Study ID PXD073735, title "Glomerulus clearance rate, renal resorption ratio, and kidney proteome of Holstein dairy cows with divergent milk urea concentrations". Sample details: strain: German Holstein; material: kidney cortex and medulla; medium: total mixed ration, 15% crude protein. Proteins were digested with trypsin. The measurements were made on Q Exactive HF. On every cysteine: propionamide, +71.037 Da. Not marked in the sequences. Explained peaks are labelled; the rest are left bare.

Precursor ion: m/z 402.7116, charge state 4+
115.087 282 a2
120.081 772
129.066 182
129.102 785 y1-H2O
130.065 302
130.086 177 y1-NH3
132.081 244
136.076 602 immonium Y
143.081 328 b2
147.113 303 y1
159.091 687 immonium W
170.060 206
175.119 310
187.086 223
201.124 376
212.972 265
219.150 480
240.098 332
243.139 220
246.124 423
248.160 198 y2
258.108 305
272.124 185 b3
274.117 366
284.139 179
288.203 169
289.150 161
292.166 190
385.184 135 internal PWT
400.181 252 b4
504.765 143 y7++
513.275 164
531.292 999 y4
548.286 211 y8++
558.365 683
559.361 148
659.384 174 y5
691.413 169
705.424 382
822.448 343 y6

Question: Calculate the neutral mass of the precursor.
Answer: The calculation (m/z − 1.00728) × 4 returns 1606.817 Da.

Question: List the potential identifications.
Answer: AAEQISWYKPWTK (0.99)

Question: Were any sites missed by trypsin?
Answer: No site was missed.